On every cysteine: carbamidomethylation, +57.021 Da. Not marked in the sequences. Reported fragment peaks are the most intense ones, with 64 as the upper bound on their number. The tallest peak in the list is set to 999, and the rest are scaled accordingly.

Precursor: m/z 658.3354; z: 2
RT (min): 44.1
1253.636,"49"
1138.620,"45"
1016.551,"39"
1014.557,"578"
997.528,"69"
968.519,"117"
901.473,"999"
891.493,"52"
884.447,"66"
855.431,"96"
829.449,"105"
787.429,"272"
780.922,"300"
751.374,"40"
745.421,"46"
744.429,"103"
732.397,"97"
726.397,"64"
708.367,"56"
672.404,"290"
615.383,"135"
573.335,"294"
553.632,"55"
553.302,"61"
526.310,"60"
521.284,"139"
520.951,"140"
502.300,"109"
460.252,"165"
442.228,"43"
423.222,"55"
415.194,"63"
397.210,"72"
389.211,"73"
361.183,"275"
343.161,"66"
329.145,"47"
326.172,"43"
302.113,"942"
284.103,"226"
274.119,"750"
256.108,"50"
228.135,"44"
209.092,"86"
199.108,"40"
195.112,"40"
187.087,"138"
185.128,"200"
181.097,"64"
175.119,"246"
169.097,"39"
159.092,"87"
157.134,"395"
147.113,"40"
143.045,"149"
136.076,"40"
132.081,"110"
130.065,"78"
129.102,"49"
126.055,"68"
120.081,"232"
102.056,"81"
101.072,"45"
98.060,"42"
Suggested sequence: DWINDVLVGER, confident, 99%
Modified residues: none | Molecular formula: C58H90N16O19 | Calculated monoisotopic mass: 1314.6568 Da | Precursor mass error: -0.4 ppm | Explained intensity: 58% | Bonds covered: 8 of 10 | From protein: Alpha-parvin (PARVA, Q9NVD7) | Residues: 103-113 | Observed mass: 1314.656 Da
Peak annotations: 175.119: y1, 361.183: y3, 460.252: y4, 573.335: y5, 672.404: y6, 787.429: y7, 901.473: y8, 1014.557: y9, 302.113: b2, 415.194: b3, 884.447: y8-NH3, 997.528: y9-NH3, 284.103: b2-H2O, 274.119: a2, 228.135: internal-IN, 329.145: internal-NDV, 343.161: internal-IND, 442.228: internal-INDV, 102.056: imm(E), 159.092: imm(W)

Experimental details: The sample under study is from Homo sapiens. The sample: run type: fraction series; strain: Hep3B; material: cells; health: hepatocellular carcinoma; method: Q Exactive, data-dependent LC-MS/MS; fraction: fraction 6. Fragmentation technique: HCD.